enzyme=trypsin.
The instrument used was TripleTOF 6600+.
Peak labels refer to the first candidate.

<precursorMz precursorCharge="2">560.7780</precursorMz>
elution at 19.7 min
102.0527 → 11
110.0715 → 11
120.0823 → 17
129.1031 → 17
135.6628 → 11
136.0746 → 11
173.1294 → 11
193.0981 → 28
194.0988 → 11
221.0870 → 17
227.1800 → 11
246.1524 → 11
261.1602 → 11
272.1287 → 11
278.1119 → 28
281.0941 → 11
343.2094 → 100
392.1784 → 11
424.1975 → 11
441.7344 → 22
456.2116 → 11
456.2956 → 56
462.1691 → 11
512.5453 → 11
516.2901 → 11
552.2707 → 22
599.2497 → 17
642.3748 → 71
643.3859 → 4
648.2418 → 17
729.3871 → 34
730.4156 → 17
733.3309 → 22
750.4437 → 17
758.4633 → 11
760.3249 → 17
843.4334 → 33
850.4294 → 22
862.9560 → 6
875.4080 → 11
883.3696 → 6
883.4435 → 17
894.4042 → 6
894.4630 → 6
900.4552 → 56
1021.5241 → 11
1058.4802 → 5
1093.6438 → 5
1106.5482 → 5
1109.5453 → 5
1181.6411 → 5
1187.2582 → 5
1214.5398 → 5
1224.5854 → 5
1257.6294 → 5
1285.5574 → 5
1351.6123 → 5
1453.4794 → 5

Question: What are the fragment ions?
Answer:
ion	m/z
y2 +AR	246.1524
y3 +P	343.2094
y4 +L	456.2956
y5 +W	642.3748
y7 +NS	843.4334
y8 +G	900.4552
b3 +GYG	278.1119
b8	875.4080
y8-NH3	883.4435
y8-H2O(2+)	441.7344
b5-NH3	462.1691
b6-NH3	648.2418
a2	193.0981
parent-NH3(2+)	552.2707
imm Y	136.0746

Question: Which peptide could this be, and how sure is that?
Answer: GYGNSWLPAR (very strong)

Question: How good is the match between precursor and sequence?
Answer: Using the theoretical m/z of 560.7803, one obtains an error of -4.2 ppm.

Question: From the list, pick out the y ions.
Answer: y2, y3, y4, y5, y7 and y8.

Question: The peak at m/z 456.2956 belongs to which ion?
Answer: The ion at m/z 456.2956 is y4, corresponding to the last 4 residues (LPAR), charge 1+.